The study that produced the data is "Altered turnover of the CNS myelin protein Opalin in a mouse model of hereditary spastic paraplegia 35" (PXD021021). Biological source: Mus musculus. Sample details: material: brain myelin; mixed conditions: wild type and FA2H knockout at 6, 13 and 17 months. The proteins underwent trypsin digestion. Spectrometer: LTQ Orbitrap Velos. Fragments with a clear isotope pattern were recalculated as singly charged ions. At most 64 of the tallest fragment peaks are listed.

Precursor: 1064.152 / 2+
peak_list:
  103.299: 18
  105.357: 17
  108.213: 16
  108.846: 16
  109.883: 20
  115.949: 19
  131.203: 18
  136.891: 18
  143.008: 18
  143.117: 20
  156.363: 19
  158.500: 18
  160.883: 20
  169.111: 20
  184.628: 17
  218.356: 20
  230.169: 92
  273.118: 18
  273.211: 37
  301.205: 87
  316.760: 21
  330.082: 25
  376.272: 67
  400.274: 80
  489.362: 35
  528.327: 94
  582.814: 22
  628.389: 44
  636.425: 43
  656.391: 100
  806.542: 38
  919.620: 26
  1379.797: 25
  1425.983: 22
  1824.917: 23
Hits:
1) [+229.1629]-AVQQPDGLAVLGIFLK[+229.1629]	99%
Formula: C94[13C]8H169N21[15N]2O25 | Share of listed intensity explained: 59% | Cleavages seen: 9 of 15 | Protein match: Carbonic anhydrase 2 (Ca2, P00920) | Residues: 133-148 | Neutral mass: 2126.289 Da
Marked peaks: y1 376.272 | y2 489.362 | y3 636.425 | y5 806.542 | y6 919.620 | b1 301.205 | b2 400.274 | b3 528.327 | b4 656.391 | a1 273.211 | tag ion 230.169